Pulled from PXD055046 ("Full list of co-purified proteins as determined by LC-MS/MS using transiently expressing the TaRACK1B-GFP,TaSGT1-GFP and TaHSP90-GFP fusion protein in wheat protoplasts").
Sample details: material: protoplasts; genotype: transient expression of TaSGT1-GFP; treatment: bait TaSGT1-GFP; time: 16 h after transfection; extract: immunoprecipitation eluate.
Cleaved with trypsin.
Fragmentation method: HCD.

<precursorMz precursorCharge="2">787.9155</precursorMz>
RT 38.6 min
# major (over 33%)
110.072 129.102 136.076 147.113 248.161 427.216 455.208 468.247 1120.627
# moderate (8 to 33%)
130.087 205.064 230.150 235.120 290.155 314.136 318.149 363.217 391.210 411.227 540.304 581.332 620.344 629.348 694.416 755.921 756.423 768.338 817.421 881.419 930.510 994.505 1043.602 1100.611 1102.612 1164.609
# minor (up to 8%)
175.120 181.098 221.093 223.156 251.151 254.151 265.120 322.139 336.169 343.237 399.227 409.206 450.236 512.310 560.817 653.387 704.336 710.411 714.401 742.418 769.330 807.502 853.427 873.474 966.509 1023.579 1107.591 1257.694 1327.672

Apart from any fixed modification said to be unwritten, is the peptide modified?
Yes, it has oxidation on M1.

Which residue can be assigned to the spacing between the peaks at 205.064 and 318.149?
The gap comes to 113.085. The residue that fits is leucine or isoleucine (L/I), residue mass 113.084.

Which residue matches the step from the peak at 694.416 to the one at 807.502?
The interval measures 113.086 and matches leucine or isoleucine (L/I), residue mass 113.084.

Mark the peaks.
147.113	y1
248.161	y2
411.227	y3
468.247	y4
581.332	y5
694.416	y6
807.502	y7
1023.579	y9
1120.627	y10
560.817	y10++
1257.694	y11
629.348	y11++
714.401	y13++
205.064	b2
318.149	b3
455.208	b4
768.338	b7
881.419	b8
994.505	b9
1107.591	b10
1164.609	b11
1327.672	b12
129.102	y1-H2O
130.087	y1-NH3
230.150	y2-H2O
450.236	y4-H2O
1102.612	y10-H2O
620.344	y11-H2O++
254.151	b3-CH4SO
391.210	b4-CH4SO
704.336	b7-CH4SO
817.421	b8-CH4SO
930.510	b9-CH4SO
1100.611	b11-CH4SO
290.155	a3
427.216	a4
853.427	a8
966.509	a9
755.921	precursor-CH4SO++
221.093	internal GY
223.156	internal LH-CO
235.120	internal HP
251.151	internal LH
265.120	internal YT
314.136	internal PSE
322.139	internal GYT
540.304	internal PSEII
653.387	internal PSEIII
110.072	immonium H
136.076	immonium Y
756.423	precursor-CH4SO++ 13C

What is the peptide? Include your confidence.
M(+15.99)GLHPSEIIIGYTK
Confidence: 99%

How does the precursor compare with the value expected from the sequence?
Calculation gives m/z 787.9160, hence an error of -0.6 ppm.

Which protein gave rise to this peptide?
CCT-theta (LOC123086146, A0A3B6HSG3), residues 116 to 129 (shared; other genes: 4).

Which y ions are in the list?
y1, y2, y3, y4, y5, y6, y7, y9, y10, y11 and y13.